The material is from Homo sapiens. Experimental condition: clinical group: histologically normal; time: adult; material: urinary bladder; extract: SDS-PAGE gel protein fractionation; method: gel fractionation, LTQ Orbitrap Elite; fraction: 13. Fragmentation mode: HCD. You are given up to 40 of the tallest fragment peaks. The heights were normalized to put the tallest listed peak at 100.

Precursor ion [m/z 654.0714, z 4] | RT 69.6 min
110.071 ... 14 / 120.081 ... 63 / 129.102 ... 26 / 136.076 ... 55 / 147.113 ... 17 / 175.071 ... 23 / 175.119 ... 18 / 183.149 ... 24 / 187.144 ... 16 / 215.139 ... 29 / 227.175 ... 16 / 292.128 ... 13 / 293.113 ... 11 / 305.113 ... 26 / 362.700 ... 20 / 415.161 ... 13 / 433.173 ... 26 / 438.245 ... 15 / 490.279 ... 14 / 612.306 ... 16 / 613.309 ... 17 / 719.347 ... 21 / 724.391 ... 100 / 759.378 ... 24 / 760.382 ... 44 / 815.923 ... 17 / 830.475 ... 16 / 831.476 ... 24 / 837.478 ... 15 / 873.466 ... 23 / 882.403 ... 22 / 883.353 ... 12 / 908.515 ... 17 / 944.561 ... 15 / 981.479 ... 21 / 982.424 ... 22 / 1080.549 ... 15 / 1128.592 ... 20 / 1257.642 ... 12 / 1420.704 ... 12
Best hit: DSGDGVTHNVPIYEGYALPHAIMR selected as M+1 (highly likely)
Modified residues: none
Chemical formula: C115H174N32O36S
Calculated mass: 2611.2489 Da
Explained intensity: 46%
Bond coverage: 10 of 23
Observed mass: 2612.256 Da (M+1 peak)
Ion assignments: {"immonium H": 110.07, "immonium Y": 136.08, "a2": 175.07, "y1": 175.12, "internal GYA": 292.13, "internal YE": 293.11, "y6++": 362.70, "b9-H2O++": 433.17, "y4": 490.28, "y6": 724.39, "y14++": 815.92, "y7": 837.48, "b9": 883.35, "y8": 908.52, "b10": 982.42, "y10": 1128.59, "y11": 1257.64, "y12": 1420.70}